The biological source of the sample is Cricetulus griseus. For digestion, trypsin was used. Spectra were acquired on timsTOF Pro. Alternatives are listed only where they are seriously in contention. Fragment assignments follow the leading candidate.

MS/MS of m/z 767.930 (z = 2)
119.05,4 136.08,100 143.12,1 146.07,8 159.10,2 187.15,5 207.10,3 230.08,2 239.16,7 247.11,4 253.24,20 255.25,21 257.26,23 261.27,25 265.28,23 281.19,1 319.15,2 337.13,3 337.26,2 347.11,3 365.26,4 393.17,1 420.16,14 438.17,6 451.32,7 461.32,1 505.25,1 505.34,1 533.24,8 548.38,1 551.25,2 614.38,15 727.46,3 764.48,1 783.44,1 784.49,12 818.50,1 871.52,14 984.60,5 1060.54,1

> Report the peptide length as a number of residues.
Residues: 10.

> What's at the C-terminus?
Lysine (K)

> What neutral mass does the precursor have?
1533.845 Da, obtained as 2 × (m/z − 1.00728).

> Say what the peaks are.
  451.32 y1 +K[TMTpro]
  614.38 y2 +Y
  727.46 y3 +L
  784.49 y4 +G
  871.52 y5 +S
  984.60 y6 +L
  337.13 b2 +[Acetyl]-MY
  438.17 b3 +T
  551.25 b4 +L
  420.16 b3-H2O
  533.24 b4-H2O
  146.07 a1
  136.08 Y immonium

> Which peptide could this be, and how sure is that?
{"[Acetyl]-MYTLLSGLYK[TMTpro]": "secure"}

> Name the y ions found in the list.
y1, y2, y3, y4, y5 and y6.